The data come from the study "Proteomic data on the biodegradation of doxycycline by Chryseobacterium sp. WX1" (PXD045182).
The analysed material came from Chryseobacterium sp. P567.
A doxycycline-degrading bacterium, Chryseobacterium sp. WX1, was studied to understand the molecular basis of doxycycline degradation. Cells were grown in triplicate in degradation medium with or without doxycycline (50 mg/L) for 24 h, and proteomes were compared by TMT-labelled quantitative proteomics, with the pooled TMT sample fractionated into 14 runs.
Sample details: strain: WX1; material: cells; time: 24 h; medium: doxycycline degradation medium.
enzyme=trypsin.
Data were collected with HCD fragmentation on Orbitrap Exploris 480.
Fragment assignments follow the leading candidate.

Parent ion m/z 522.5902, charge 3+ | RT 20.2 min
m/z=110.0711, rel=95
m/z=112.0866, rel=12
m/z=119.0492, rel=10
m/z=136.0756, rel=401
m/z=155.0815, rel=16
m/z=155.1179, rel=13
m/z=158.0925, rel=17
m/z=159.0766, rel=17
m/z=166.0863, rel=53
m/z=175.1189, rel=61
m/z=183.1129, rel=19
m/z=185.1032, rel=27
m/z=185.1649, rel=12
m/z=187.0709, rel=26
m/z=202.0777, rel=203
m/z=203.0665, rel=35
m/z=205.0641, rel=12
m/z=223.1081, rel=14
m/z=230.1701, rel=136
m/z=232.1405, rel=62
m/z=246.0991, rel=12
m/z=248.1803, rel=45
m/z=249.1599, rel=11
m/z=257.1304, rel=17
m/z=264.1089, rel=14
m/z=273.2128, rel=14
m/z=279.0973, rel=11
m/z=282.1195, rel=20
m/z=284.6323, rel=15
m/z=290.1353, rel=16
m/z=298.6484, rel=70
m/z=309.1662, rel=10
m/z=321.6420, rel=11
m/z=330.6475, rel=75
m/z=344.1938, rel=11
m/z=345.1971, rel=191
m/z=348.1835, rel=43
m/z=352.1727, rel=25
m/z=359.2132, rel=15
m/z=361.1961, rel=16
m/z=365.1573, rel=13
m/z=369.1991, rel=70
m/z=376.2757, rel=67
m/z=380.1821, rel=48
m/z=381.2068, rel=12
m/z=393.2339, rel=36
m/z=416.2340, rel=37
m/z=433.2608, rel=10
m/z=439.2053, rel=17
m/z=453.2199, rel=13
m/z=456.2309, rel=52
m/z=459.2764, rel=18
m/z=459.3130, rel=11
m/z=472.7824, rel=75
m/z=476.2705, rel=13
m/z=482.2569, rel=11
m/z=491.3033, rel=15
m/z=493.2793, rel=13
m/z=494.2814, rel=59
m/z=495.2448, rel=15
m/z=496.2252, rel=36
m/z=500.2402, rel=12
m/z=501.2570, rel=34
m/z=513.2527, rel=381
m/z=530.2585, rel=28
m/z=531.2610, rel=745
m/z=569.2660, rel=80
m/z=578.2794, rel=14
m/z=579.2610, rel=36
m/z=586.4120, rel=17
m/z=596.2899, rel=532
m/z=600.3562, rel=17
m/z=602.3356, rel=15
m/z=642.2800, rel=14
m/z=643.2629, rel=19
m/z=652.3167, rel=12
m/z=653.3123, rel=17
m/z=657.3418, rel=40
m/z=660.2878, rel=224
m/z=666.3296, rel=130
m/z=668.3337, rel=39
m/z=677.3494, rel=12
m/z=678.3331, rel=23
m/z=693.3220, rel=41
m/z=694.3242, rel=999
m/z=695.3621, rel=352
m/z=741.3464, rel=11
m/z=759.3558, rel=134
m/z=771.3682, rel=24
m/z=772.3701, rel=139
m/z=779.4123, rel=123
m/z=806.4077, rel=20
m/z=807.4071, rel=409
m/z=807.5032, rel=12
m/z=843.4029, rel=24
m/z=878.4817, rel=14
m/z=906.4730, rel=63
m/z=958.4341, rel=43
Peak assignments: 175.1189 [y1] | 232.1405 [y2] | 369.1991 [y3] | 185.1032 [y3(2+)] | 456.2309 [y4] | 513.2527 [y5] | 257.1304 [y5(2+)] | 660.2878 [y6] | 330.6475 [y6(2+)] | 759.3558 [y7] | 380.1821 [y7(2+)] | 345.1971 [b1] | 416.2340 [b2] | 531.2610 [b3] | 694.3242 [b4] | 807.4071 [b5] | 906.4730 [b6] | 158.0925 [y1-NH3] | 352.1727 [y3-NH3] | 439.2053 [y4-NH3] | 495.2448 [y5-H2O] | 496.2252 [y5-NH3] | 596.2899 [y6-CH4SO] | 642.2800 [y6-H2O] | 643.2629 [y6-NH3] | 298.6484 [y6-CH4SO(2+)] | 321.6420 [y6-H2O(2+)] | 695.3621 [y7-CH4SO] | 741.3464 [y7-H2O] | 348.1835 [y7-CH4SO(2+)] | 666.3296 [a4] | 779.4123 [a5] | 878.4817 [a6] | 501.2570 [p-CH4SO(3+)] | 159.0766 [int(AD-CO)] | 187.0709 [int(AD)] | 205.0641 [int(M[+15.9949]G)] | 264.1089 [int(GSH-H2O)] | 279.0973 [int(DY)] | 282.1195 [int(GSH)] | 110.0711 [Imm-H] | 112.0866 [Imm-R-NH3] | 136.0756 [Imm-Y] | 230.1701 [intact tag]
Putative peptide: [+229.1629]-N[+0.9840]ADYIVM[+15.9949]GSHGR
Conf.: confident
Competing matches: none in contention
Elemental formula: C63[13C]4H105N18[15N]O22S | Error: -1.2 ppm | Bond coverage: 11 of 11 | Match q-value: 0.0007 | Neutral mass: 1564.749 Da | Order not shown by the fragments: none